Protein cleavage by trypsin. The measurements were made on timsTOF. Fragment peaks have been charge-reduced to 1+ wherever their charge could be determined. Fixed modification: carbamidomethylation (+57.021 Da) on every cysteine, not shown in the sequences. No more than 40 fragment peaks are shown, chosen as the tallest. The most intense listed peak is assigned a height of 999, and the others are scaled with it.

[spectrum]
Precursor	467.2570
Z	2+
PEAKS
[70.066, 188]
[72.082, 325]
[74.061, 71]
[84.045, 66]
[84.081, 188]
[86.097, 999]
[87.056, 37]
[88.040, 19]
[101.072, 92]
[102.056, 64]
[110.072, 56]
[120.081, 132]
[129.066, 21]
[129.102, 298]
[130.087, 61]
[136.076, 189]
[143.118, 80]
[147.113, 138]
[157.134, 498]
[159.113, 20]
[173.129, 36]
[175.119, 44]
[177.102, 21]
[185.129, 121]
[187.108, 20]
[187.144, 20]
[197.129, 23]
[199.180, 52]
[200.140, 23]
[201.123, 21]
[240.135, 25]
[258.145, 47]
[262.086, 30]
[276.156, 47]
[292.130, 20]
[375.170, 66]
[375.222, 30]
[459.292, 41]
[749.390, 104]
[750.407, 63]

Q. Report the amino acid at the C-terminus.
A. Residue: lysine (K).

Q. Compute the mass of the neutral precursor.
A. The calculation (m/z − 1.00728) × 2 returns 932.499 Da.

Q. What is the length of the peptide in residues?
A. It has 8 residues.

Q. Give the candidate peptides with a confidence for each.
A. ALTCLVEK
Estimated probability: 0.95

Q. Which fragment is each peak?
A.
147.113 → y1
276.156 → y2
375.222 → y3
749.390 → y6
185.129 → b2
129.102 → y1-H2O
130.087 → y1-NH3
258.145 → y2-H2O
157.134 → a2
262.086 → internal TC
375.170 → internal LTC
72.082 → immonium V
74.061 → immonium T
84.045 → immonium E-H2O
84.081 → immonium K-NH3
86.097 → immonium L/I
102.056 → immonium E

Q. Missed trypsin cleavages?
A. It has none.

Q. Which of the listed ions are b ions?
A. b2.

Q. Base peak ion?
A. The annotation at m/z 86.097 is immonium L/I, which stands for the immonium ion of leucine or isoleucine.